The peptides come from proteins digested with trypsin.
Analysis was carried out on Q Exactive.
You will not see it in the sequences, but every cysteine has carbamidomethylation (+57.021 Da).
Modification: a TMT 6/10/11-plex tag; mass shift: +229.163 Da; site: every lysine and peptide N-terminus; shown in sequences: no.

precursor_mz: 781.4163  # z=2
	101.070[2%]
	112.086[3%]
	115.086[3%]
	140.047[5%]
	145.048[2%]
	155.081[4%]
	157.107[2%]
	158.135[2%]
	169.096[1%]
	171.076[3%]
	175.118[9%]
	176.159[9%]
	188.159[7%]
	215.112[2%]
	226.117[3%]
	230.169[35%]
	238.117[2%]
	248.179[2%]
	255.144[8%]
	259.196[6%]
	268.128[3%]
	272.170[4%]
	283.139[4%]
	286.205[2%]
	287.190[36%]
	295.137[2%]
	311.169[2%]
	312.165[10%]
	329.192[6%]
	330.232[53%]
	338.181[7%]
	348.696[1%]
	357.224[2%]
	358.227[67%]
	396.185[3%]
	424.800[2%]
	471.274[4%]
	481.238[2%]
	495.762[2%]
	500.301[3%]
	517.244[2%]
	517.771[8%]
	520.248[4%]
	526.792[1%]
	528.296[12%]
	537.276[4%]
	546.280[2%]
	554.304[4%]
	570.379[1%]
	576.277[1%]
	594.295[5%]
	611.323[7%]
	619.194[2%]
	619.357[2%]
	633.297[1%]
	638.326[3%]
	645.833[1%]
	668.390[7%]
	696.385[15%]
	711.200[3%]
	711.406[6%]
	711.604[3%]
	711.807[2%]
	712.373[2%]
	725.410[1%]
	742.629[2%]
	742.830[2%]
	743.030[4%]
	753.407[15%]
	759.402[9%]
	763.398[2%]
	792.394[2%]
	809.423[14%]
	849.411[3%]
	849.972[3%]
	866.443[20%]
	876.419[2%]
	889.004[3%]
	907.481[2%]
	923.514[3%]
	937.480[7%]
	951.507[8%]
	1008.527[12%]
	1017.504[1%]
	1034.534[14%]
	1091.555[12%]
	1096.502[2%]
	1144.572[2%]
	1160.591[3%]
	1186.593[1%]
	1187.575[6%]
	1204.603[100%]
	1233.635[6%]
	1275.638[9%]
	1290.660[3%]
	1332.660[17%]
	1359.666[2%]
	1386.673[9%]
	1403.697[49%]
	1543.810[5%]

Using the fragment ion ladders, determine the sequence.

The neutral mass is 1560.818 Da for the 2+ precursor at m/z 781.4163.

y-ion series, C-terminus onward, starting at 19.018 (water plus a proton):
y1 175.118: +156.100 = R
y2 272.170: +97.052 = P
y3 329.192: +57.022 = G
y5 554.304: +225.112 = a gap consistent with P + Q
y6 611.323: +57.019 = G
y7 712.373: +101.050 = T
y8 809.423: +97.050 = P
y9 866.443: +57.020 = G
y10 937.480: +71.037 = A
y11 1034.534: +97.054 = P
y12 1091.555: +57.021 = G
y13 1204.603: +113.048 = P(+15.99)
y14 1275.638: +71.035 = A
Going from the last y ion to the whole peptide (MH+): 286.19 = G with the terminal +229.16

Start at 1.007 (a proton) and follow the b series from the N-terminus:
b1 287.190: +286.183 = G with the terminal +229.16
b2 358.227: +71.037 = A
b3 471.274: +113.047 = P(+15.99)
b4 528.296: +57.022 = G
b6 696.385: +168.089 = a gap consistent with A + P
b7 753.407: +57.022 = G
b9 951.507: +198.100 = a gap consistent with P + T
b10 1008.527: +57.020 = G
b12 1233.635: +225.108 = a gap consistent with P + Q
b13 1290.660: +57.025 = G
Step from the final b ion to the whole peptide (MH+ - H2O): 253.15 = a gap consistent with P + R

The steps fix GAP[+15.9949]GPAGPTG{225.108}GPR, where a mass stands for residues that they leave open.

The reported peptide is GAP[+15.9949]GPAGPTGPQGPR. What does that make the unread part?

PQ accounts for the 225.108 gap (calc. 225.111).
Calculated mass 1560.821 Da; observed 1560.818 Da.

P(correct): 90%
Marked peaks: immonium Q = 101.070 | immonium R-NH3 = 112.086 | internal-GP = 155.081 | y1-H2O = 157.107 | internal-PA = 169.096 | internal-P[+15.9949]G = 171.076 | y1 = 175.118 | internal-PQ = 226.117 | tag ion = 230.169 | y2-NH3 = 255.144 | a1 = 259.196 | internal-P[+15.9949]GP = 268.128 | y2 = 272.170 | internal-GPQ = 283.139 | b1 = 287.190 | y3-NH3 = 312.165 | y3 = 329.192 | a2 = 330.232 | b2 = 358.227 | internal-P[+15.9949]GPAG = 396.185 | b3 = 471.274 | internal-PTGPQ = 481.238 | a4 = 500.301 | y11++ = 517.771 | b4 = 528.296 | y5-NH3 = 537.276 | y12++ = 546.280 | y5 = 554.304 | y6-NH3 = 594.295 | y6 = 611.323 | y14++ = 638.326 | a6 = 668.390 | b6 = 696.385 | y7 = 712.373 | a7 = 725.410 | b7 = 753.407 | y8-NH3 = 792.394 | y8 = 809.423 | y9-NH3 = 849.411 | y9 = 866.443 | a9 = 923.514 | y10 = 937.480 | b9 = 951.507 | b10 = 1008.527 | y11-NH3 = 1017.504 | y11 = 1034.534 | y12 = 1091.555 | y13-H2O = 1186.593 | y13-NH3 = 1187.575 | y13 = 1204.603 | b12 = 1233.635 | y14 = 1275.638 | b13 = 1290.660